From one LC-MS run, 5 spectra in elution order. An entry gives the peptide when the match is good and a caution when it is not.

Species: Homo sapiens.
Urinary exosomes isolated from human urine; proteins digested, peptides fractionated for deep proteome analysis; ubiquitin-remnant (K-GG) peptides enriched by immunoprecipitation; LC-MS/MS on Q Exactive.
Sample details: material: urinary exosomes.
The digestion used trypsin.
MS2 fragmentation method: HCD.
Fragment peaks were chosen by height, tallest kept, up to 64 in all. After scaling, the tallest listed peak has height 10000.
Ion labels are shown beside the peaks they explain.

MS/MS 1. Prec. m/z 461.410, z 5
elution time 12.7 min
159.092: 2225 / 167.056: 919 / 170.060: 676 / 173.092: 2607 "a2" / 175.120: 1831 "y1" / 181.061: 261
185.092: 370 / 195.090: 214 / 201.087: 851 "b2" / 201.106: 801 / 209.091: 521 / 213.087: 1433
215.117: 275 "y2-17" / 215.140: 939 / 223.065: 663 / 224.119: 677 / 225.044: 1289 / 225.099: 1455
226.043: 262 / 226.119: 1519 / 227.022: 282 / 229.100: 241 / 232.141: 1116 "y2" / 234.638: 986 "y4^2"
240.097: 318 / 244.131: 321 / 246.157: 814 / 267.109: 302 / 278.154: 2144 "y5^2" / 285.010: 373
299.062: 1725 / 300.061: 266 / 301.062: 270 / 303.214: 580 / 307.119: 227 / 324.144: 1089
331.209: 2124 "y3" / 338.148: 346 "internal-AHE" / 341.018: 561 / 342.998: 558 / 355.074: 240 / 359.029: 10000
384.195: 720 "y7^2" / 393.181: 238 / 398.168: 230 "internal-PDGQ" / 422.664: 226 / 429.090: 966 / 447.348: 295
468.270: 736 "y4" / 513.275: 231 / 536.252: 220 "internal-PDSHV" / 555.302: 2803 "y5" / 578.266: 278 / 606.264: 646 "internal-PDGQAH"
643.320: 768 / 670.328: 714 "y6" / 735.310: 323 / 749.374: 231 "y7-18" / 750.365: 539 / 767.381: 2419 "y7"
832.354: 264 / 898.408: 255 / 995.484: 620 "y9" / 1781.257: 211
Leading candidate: AEEDKPDGQAHEPMPDSHVGR via the M+1 peak - high
Molecular formula: C94H144N30O36S

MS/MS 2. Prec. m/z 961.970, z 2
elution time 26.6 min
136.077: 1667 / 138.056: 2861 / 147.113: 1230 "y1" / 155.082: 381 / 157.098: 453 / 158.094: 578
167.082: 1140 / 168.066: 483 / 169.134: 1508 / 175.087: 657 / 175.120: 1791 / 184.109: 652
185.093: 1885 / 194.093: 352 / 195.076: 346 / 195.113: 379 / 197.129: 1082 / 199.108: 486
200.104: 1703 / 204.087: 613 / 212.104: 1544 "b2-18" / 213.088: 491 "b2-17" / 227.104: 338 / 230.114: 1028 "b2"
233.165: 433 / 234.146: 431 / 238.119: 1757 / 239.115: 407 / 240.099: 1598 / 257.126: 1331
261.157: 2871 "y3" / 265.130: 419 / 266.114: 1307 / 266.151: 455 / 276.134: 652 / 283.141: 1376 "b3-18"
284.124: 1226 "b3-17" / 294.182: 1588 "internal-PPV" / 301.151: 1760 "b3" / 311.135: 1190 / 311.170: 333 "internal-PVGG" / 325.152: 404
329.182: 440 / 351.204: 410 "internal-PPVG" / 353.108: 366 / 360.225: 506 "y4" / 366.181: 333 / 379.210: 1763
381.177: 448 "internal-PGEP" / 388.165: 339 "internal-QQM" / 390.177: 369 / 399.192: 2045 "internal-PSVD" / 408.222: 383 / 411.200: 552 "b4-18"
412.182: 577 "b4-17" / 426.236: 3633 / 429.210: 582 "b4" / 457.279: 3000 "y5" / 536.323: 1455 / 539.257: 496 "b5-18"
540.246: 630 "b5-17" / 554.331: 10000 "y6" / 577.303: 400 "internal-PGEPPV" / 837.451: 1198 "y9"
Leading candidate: QTAQQMPSVDPGEPPVGGK - very high
Molecular formula: C81H131N23O29S

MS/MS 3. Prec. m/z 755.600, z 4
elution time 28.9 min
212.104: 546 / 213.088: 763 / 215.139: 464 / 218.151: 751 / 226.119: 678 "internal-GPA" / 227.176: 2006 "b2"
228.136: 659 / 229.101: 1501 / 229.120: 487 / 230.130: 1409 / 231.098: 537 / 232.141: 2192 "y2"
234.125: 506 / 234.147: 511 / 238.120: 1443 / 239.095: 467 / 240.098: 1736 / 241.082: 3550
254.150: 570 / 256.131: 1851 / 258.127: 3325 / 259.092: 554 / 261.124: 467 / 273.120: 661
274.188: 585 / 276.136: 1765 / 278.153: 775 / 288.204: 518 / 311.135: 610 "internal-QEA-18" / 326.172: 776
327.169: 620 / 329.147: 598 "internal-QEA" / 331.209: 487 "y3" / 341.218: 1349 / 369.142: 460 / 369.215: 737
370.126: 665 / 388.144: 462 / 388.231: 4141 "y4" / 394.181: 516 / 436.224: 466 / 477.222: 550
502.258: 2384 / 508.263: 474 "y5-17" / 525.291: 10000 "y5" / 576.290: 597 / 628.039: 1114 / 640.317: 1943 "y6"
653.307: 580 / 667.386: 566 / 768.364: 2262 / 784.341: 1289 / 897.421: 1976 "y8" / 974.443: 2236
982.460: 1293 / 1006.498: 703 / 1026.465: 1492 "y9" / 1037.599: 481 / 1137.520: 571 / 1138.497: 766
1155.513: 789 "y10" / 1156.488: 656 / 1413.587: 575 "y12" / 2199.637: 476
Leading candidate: LLFQEAHN[Deamidated]GPAVEAQEEEEEQDHGVGR - moderate; or LLFQ[Deamidated]EAHNGPAVEAQEEEEEQDHGVGR - very low; or LLFQEAHNGPAVEAQ[Deamidated]EEEEEQDHGVGR - very low

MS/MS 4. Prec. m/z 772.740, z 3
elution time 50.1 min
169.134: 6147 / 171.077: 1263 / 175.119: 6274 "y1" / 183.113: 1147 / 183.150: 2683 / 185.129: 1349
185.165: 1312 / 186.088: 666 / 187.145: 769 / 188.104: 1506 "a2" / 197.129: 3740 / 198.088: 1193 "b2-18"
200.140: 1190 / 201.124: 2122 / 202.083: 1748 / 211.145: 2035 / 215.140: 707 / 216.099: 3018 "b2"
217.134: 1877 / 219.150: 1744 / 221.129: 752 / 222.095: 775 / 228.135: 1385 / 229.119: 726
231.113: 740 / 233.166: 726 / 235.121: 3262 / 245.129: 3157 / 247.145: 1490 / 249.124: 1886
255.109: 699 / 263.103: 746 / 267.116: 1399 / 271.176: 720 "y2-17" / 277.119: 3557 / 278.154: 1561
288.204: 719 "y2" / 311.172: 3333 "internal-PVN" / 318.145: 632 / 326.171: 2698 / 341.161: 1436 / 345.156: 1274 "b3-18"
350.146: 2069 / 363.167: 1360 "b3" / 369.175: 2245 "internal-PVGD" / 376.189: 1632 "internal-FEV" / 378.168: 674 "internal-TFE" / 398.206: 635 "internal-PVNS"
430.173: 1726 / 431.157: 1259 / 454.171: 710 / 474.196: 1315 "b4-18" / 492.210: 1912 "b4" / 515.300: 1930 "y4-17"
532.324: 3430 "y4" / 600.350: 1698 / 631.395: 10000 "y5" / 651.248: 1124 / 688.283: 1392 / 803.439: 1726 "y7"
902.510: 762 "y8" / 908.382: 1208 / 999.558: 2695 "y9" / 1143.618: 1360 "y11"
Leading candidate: NTFEVIPVNSAGSPVGDVPFIR via the M+1 peak - moderate; or NTFEVIPVN[Deamidated]SAGSPVGDVPFIR - very low

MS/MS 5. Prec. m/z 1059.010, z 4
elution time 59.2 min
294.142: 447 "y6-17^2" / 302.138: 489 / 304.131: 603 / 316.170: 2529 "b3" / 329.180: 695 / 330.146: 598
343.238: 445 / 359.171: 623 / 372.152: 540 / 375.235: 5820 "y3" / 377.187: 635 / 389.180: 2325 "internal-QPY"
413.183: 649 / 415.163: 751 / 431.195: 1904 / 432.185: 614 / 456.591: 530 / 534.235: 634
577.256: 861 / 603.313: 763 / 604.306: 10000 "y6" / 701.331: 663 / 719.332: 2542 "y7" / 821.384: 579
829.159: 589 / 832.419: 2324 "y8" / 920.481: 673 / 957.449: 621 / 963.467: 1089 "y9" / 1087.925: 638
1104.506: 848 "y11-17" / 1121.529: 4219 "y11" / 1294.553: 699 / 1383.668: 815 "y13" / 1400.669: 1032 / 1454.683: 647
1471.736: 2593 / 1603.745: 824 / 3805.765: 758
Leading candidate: MALFQTPSYTQPYQGSSVTLSTEAFLYVGTMLDGGDLSR via the M+1 peak - very low; or MALFQ[Deamidated]TPSYTQPYQGSSVTLSTEAFLYVGTMLDGGDLSR - very low; or MALFQTPSYTQ[Deamidated]PYQGSSVTLSTEAFLYVGTMLDGGDLSR - very low; or MALFQTPSYTQPYQ[Deamidated]GSSVTLSTEAFLYVGTMLDGGDLSR - very low